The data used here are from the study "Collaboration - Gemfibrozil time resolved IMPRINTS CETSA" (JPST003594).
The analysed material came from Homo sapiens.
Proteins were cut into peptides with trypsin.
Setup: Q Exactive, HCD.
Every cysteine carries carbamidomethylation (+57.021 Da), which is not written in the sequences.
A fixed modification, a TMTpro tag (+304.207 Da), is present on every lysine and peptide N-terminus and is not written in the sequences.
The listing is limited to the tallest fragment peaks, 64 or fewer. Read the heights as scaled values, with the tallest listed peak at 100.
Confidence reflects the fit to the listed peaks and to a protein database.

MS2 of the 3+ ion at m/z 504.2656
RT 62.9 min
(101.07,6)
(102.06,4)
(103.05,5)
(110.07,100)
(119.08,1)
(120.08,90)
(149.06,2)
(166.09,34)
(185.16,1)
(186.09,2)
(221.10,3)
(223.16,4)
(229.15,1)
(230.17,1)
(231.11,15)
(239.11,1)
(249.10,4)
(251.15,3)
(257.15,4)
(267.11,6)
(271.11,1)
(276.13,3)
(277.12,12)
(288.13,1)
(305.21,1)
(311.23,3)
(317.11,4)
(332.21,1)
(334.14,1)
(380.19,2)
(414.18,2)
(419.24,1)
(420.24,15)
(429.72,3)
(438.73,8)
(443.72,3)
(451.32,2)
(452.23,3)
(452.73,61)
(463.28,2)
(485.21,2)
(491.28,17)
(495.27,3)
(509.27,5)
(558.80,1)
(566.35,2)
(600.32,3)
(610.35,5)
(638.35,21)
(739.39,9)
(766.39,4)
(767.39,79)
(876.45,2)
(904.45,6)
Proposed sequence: DAFEHIVTQF
Probability correct: 0.99
Chemical formula: C64[13C]7H104N14[15N]2O20 | Share of listed intensity explained: 87% | Cleavages seen: 8 of 9 | Protein match: Nicotinamide phosphoribosyltransferase (NAMPT, P43490) | Position in protein: 260-269 | Order not fixed by the main ion series: T8-Q9
Matched peaks:
(101.07,6) <immonium Q>
(102.06,4) <immonium E>
(103.05,5) <?>
(110.07,100) <immonium H>
(119.08,1) <?>
(120.08,90) <immonium F>
(149.06,2) <?>
(166.09,34) <y1>
(185.16,1) <?>
(186.09,2) <?>
(221.10,3) <?>
(223.16,4) <int(HI-CO)>
(229.15,1) <?>
(230.17,1) <?>
(231.11,15) <?>
(239.11,1) <int(EH-CO)>
(249.10,4) <int(EH-H2O)>
(251.15,3) <int(HI)>
(257.15,4) <?>
(267.11,6) <int(EH)>
(271.11,1) <?>
(276.13,3) <y2-H2O>
(277.12,12) <y2-NH3>
(288.13,1) <?>
(305.21,1) <tag ion>
(311.23,3) <?>
(317.11,4) <?>
(332.21,1) <?>
(334.14,1) <?>
(380.19,2) <int(EHI)>
(414.18,2) <int(FEH)>
(419.24,1) <?>
(420.24,15) <b1>
(429.72,3) <?>
(438.73,8) <?>
(443.72,3) <b5-H2O²⁺>
(451.32,2) <?>
(452.23,3) <?>
(452.73,61) <b5²⁺>
(463.28,2) <a2>
(485.21,2) <int(AFEH)>
(491.28,17) <b2>
(495.27,3) <?>
(509.27,5) <b6²⁺>
(558.80,1) <b7²⁺>
(566.35,2) <?>
(600.32,3) <b8-H2O²⁺>
(610.35,5) <a3>
(638.35,21) <b3>
(739.39,9) <a4>
(766.39,4) <?>
(767.39,79) <b4>
(876.45,2) <a5>
(904.45,6) <b5>